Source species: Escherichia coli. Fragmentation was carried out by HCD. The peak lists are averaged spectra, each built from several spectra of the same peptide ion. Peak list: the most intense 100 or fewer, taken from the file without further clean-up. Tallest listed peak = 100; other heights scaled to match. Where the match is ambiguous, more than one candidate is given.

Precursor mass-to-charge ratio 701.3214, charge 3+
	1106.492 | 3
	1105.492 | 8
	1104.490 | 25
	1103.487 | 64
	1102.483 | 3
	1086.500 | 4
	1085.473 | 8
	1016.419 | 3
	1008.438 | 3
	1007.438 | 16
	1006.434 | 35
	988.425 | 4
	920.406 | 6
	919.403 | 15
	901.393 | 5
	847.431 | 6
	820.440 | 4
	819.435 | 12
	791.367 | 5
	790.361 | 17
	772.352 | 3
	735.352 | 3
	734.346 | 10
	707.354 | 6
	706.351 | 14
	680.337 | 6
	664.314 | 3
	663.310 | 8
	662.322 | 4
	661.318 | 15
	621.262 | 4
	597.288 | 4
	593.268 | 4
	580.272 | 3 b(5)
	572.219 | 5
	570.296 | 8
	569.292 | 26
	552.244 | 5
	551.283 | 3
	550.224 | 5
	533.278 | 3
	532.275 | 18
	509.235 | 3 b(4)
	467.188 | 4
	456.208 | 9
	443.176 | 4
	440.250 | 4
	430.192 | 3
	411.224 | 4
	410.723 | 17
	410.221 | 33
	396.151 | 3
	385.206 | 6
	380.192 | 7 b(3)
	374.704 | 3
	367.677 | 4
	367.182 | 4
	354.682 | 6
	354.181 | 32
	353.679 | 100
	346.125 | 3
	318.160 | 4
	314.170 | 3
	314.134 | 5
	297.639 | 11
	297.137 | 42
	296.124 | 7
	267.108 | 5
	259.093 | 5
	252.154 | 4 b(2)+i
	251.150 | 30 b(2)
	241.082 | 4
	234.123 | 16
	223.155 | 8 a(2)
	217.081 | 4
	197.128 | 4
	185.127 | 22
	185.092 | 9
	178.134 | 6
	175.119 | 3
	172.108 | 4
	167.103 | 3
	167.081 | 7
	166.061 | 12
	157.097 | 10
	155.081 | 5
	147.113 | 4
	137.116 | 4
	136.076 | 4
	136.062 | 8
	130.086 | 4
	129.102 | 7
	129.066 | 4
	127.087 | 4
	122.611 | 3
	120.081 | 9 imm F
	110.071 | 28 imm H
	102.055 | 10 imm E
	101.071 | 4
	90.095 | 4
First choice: LHEEAM[Carbamidomethyl]ALPSEEEFAER[Carbamidomethyl]
Conf.: 55%
Other candidates: LHEEAMALPSE[Carbamidomethyl]EEFAER[Carbamidomethyl] (10%); LHEEAMALPSEE[Carbamidomethyl]EFAER[Carbamidomethyl] (10%); LHEEAMALPSEEE[Carbamidomethyl]FAER[Carbamidomethyl] (10%)
From protein: Ribonuclease E (rne, P21513) | Species: Escherichia coli